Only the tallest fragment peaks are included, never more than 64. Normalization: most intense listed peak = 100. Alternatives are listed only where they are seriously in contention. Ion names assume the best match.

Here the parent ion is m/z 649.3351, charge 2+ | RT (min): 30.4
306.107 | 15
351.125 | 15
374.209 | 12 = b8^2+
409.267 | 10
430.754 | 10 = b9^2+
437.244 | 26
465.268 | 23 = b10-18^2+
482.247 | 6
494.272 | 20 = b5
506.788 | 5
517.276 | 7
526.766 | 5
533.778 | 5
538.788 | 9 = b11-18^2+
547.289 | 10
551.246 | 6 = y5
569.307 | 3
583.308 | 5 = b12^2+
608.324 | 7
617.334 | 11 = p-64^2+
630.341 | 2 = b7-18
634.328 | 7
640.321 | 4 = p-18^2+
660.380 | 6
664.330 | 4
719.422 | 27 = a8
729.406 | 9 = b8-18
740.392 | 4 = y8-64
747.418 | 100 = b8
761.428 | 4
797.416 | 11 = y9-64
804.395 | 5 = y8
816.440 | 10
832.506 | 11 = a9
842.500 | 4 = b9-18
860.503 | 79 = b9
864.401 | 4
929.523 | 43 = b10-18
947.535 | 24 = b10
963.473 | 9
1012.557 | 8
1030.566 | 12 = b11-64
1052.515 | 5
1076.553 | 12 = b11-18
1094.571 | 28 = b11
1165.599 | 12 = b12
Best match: LSHVGPGVLSM(+15.99)AN
Certainty: 99%
Modifications: oxidation on M11; Chemical formula: C55H92N16O18S; Precursor error: +4.6 ppm; Backbone bonds with an ion: 6 of 12; Specificity: one end was not made by the enzyme; Stretches of unproven order: L1-G5, P6-V8

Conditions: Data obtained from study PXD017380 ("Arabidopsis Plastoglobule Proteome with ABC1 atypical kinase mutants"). The sample derives from Arabidopsis thaliana. Sample conditions: strain: Col-0; time: 2.5 weeks growth; medium: soil, 16 hour photoperiod. The peptides come from proteins digested with trypsin. Tandem mass spectra were obtained on Q Exactive.